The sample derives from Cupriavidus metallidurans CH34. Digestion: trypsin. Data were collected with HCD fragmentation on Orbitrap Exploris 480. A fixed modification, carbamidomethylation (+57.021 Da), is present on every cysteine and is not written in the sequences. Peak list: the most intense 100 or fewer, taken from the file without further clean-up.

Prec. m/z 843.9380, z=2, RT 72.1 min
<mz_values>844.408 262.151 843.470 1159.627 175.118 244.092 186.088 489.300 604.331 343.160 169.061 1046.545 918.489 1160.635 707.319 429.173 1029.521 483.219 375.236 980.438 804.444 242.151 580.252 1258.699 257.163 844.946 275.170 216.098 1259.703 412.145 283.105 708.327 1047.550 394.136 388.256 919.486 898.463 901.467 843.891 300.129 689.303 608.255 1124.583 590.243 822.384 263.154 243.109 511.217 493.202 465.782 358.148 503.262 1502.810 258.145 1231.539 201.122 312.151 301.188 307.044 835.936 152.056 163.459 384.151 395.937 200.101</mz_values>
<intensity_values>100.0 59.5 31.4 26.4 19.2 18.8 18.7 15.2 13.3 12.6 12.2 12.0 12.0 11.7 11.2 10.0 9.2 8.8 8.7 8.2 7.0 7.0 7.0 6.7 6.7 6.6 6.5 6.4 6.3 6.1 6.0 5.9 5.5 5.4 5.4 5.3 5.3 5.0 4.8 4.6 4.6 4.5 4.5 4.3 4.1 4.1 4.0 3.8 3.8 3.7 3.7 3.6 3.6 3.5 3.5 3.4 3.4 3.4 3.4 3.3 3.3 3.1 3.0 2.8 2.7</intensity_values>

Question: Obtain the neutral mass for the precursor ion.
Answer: 1685.861 Da, where the mass equals 2 times (m/z − 1.00728).

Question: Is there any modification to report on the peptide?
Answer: No modifications to list.

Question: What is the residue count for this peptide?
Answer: Peptide length = 15 residues.

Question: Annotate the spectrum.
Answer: y2+ = 275.170, y3+ = 388.256, y4+ = 489.300, y5+ = 604.331, y7+ = 804.444, y8+ = 918.489, y9+ = 1046.545, y10+ = 1159.627, y11+ = 1258.699, b2+ = 186.088, b3+ = 300.129, b4+ = 429.173, y2-H2O+ = 257.163, y2-NH3+ = 258.145, y8-NH3+ = 901.467, y9-NH3+ = 1029.521, b2-NH3+ = 169.061, b3-NH3+ = 283.105, b4-NH3+ = 412.145, b5-NH3+ = 511.217, int(TV) = 201.122, int(NT) = 216.098, int(LQ) = 242.151, int(QN) = 243.109, int(NE) = 244.092, int(NEV) = 343.160, y8+ 13C = 919.486, y9+ 13C = 1047.550, y10+ 13C = 1160.635, y11+ 13C = 1259.703

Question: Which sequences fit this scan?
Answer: GQNEVLQNTVDTLQK (99%)

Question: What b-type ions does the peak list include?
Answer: b2, b3 and b4.